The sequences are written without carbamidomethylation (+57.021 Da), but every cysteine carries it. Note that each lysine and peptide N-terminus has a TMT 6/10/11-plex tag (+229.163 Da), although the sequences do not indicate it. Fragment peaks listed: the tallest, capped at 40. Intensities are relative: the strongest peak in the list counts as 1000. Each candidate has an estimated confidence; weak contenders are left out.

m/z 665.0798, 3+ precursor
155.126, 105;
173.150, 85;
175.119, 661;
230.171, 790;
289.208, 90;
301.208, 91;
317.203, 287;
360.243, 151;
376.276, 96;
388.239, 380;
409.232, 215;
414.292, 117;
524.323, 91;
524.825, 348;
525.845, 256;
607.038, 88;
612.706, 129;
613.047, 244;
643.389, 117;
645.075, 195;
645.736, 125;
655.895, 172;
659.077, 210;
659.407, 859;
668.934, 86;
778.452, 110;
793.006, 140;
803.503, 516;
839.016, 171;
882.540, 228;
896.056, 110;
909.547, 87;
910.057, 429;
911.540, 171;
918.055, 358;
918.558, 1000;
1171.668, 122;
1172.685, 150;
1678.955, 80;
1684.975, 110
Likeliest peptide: SAPATGGVKKPHR
How sure: 90%
Modifications: only the fixed ones
Formula: C80[13C]12H156N23[15N]3O22
Error: -1.3 ppm
Cleavages seen: 5 of 12
Observed mass: 1992.218 Da
Labelled peaks:
175.12 y1
230.17 whole tag
289.21 a1
317.20 b1
360.24 a2
388.24 b2
409.23 y3
659.08 parent-H2O^3+
659.41 parent-NH3^3+
668.93 y8^2+
793.01 b10^2+
803.50 y11^2+
839.02 y12^2+
910.06 b12^2+

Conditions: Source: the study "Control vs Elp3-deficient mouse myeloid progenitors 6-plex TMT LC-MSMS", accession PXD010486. The analysed material came from Mus musculus. Sample conditions: material: bone marrow myeloid progenitor cells (Lineage- Sca1- Kit+); genotypes mixed: control (Elp3 floxed) and Elp3-deficient (Elp3 floxed vav-iCre), 3 each. Digestion: trypsin. The spectra were recorded on Q Exactive.